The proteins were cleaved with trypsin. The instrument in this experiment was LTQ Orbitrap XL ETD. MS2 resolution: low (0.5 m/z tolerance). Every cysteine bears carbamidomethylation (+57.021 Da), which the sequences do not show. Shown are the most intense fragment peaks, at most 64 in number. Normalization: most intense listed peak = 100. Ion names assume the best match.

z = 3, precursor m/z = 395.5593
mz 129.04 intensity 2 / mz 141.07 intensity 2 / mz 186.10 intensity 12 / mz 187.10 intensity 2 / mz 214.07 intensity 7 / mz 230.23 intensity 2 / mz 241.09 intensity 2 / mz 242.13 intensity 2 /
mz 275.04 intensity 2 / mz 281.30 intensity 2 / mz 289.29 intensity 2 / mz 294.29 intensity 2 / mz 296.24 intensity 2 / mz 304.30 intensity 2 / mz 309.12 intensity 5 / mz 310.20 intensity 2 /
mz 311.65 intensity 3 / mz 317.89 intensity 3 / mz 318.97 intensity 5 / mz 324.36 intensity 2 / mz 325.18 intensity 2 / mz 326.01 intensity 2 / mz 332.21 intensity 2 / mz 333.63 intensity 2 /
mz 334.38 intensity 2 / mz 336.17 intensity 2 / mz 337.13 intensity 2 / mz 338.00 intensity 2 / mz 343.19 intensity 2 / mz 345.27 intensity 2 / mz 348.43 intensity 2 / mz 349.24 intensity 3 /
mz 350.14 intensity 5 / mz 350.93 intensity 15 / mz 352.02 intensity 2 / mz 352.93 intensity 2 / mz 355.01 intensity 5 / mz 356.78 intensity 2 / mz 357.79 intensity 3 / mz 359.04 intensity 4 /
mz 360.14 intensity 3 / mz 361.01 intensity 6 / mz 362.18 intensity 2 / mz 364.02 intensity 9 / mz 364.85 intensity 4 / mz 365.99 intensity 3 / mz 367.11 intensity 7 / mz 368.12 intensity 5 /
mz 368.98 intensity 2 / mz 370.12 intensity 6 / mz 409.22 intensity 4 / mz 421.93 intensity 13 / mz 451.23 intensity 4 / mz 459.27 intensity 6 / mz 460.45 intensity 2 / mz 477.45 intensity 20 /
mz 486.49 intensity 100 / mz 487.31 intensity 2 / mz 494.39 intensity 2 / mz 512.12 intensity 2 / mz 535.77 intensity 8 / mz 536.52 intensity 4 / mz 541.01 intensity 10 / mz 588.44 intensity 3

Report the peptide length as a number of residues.
11 amino acid residues.

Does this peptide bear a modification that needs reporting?
Modifications to report: none.

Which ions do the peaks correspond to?
a2 = 186.10, b2 = 214.07, y6++ = 350.93, b7++ = 364.02, y8++ = 421.93, y4 = 459.27, y4 M+1 = 460.45, y9-H2O++ = 477.45, y9++ = 486.49

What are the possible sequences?
NVEAAIKPNTK (very high, 99%)

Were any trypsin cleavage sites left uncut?
No missed cleavages.

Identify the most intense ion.
The peak at m/z 486.49 comes from y9++, that is, the last 9 residues (EAAIKPNTK), charge 2+.

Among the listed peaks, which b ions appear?
b2 and b7.